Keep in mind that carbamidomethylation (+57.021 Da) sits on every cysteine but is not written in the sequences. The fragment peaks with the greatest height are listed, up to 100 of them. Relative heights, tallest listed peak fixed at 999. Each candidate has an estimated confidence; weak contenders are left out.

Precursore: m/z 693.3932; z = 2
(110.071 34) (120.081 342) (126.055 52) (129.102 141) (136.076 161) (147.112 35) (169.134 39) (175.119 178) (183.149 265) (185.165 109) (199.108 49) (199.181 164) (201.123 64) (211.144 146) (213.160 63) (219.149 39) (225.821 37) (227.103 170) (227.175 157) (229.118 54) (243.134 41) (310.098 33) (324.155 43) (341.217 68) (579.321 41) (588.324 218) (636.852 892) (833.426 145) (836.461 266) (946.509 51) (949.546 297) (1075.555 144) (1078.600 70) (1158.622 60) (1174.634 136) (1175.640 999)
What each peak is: 136.08 Imm-Y, 175.12 y1, 183.15 a2, 199.11 int(PE-28), 201.12 int(SL), 211.14 b2, 227.10 int(PE), 243.13 int(EL), 324.16 int(PPE), 579.32 y4, 588.32 y10^2, 636.85 y11^2, 836.46 y7, 949.55 y8, 1158.62 y10-17, 1175.64 y10
Possible identities:
- IPPELGSLQYLR	high, 99%
Modifications: none
Calculated monoisotopic mass: 1384.7715 Da
Mass error: +0.3 ppm
Intensity explained: 67%
Cleavages seen: 6 of 11
Protein match: Leucine-rich repeat-containing N-terminal plant-type domain-containing protein (LOC101244105, A0A3Q7EB89)
Residues: 190-201
Organism: Solanum lycopersicum
Precursor neutral mass: 1384.772 Da
Order not shown by the fragments: P3-E4, G6-L8, Q9-L11

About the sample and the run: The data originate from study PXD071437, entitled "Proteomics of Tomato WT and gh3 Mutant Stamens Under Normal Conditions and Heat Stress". Organism: Solanum lycopersicum. The sample: strain: Micro-Tom; material: stamens from 10 mm floral buds. enzyme=trypsin. Instrument of acquisition: Q Exactive.